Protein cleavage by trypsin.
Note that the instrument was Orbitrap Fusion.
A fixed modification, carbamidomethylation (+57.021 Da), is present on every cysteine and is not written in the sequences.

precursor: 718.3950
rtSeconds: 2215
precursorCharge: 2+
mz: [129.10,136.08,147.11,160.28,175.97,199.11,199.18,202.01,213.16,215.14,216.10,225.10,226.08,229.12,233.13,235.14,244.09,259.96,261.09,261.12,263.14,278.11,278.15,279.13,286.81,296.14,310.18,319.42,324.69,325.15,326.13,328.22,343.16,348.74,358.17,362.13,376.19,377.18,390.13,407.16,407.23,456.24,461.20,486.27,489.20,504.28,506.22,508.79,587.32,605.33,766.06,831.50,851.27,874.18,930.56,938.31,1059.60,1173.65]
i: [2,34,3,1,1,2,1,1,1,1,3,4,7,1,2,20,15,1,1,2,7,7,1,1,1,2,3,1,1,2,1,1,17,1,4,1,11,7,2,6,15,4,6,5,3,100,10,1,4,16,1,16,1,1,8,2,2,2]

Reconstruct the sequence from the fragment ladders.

The neutral mass is 1434.775 Da for the 2+ precursor at m/z 718.3950.

y-ion ladder, read starting at the C-terminus, from H2O plus a proton (19.018):
y1 147.11: +128.09 = K
y2 310.18: +163.07 = Y
y3 407.23: +97.05 = P
y4 504.28: +97.05 = P
y5 605.33: +101.05 = T
y7 831.50: +226.17 = a mass that would fit L/I + L/I
y8 930.56: +99.06 = V
y9 1059.60: +129.04 = E
y10 1173.65: +114.05 = N
From the final y ion to the whole peptide (MH+): 262.13 = possibly V + Y (order not shown)

From the N-terminus, the b series, with one proton (1.007) as its origin:
b2 263.14: +262.13 = possibly V + Y (order not shown)
b3 377.18: +114.04 = N
b4 506.22: +129.04 = E

Reading, N- to C-terminus: {262.13}NEV{226.17}TPPYK (unresolved stretches are given as masses).

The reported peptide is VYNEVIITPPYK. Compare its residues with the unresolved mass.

262.13: VY, 262.132 by calculation
226.17: II, 226.168 by calculation
Total: 1434.776 Da calculated, 1434.775 Da from the precursor.

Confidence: 99%
Annotated peaks: y1-H2O = 129.10, Imm-Y = 136.08, y1 = 147.11, TP internal = 199.11, VI internal = 213.16, IT internal = 215.14, NE-CO internal = 216.10, NE-H2O internal = 226.08, EV internal = 229.12, PY-CO internal = 233.13, a2 = 235.14, NE internal = 244.09, PY internal = 261.12, b2 = 263.14, YN internal = 278.11, y2 = 310.18, NEV-H2O internal = 325.15, IIT internal = 328.22, NEV internal = 343.16, PPY internal = 358.17, b3 = 377.18, YNE internal = 407.16, y3 = 407.23, NEVI internal = 456.24, y4-H2O = 486.27, b4-NH3 = 489.20, y4 = 504.28, b4 = 506.22, y10++ = 587.32, y5 = 605.33, y7 = 831.50, y8 = 930.56, y9 = 1059.60, y10 = 1173.65